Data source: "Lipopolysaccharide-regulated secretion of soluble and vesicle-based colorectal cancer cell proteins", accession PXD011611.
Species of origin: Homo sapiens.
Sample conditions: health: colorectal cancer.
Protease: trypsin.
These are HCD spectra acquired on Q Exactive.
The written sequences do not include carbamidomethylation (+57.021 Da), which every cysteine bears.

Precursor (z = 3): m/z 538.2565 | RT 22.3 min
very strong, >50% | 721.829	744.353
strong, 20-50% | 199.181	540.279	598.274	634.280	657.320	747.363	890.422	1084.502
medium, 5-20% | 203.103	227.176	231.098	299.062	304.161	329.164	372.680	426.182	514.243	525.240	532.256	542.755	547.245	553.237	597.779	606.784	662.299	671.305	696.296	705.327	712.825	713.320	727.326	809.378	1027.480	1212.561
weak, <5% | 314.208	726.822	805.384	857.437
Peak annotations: 304.161 (y2) | 547.245 (y4) | 634.280 (y5) | 747.363 (y6) | 890.422 (y7) | 1027.480 (y8) | 514.243 (y8^2) | 1084.502 (y9) | 542.755 (y9^2) | 1212.561 (y10) | 606.784 (y10^2) | 671.305 (y11^2) | 721.829 (y12^2) | 597.779 (y10-18^2) | 598.274 (y10-17^2) | 662.299 (y11-18^2) | 712.825 (y12-18^2) | 713.320 (y12-17^2) | 705.327 (b7-18) | 532.256 (precursor-18^3) | 203.103 (int(TE-28)) | 231.098 (int(TE))
Potential peptides:
- AVTEQGHE(+14.02)LSNEER | strong
Elemental formula: C65H105N21O27 | Precursor mass error: -0.7 ppm | Explained intensity: 62% | Backbone bonds with an ion: 10 of 13 | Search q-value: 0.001 | Protein: 14-3-3 protein beta/alpha (YWHAB, P31946) | Residues: 30-43 | Organism: Homo sapiens | Neutral mass: 1611.748 Da